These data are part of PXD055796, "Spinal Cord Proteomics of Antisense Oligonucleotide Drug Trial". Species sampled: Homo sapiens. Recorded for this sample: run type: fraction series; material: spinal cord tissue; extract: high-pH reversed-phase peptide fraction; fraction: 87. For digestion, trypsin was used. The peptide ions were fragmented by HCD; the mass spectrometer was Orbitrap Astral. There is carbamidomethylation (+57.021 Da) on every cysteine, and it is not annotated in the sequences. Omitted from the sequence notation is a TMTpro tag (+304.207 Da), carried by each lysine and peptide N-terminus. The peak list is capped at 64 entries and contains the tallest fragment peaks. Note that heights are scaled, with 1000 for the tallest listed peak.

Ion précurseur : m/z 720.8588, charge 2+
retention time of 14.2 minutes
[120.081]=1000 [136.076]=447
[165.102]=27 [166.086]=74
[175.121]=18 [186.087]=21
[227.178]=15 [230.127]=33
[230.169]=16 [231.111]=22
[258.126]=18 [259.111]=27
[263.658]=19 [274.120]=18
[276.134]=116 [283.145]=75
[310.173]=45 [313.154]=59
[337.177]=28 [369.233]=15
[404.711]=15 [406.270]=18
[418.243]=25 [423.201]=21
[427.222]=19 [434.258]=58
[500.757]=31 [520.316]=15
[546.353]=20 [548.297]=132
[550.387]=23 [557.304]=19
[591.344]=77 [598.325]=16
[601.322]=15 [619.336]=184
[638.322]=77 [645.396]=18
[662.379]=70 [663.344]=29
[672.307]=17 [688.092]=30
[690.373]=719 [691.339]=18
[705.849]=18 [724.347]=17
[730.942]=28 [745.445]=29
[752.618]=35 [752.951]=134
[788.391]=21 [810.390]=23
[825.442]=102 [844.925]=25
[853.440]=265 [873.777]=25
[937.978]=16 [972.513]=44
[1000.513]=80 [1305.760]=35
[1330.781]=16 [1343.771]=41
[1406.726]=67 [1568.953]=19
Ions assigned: F immonium (120.08), Y immonium (136.08), y1 (166.09), int NA (186.09), int FQ (276.13), y2 (313.15), y3-H2O (423.20), b1 (434.26), b2 (548.30), a3 (591.34), b3-H2O (601.32), b3 (619.34), a4 (662.38), b4 (690.37), a5 (825.44), b5 (853.44), a6 (972.51), b6 (1000.51)
Top candidate: ENAAYFQFF
Match probability: 99%
Chemical formula: C64[13C]7H94N12[15N]2O18 | Error: -1.1 ppm | Intensity explained: 73% | Backbone bonds with an ion: 8 of 8 | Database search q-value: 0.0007 | Observed mass: 1439.703 Da | Peptide ends: one end was not made by the enzyme | Residues the ladder does not order: none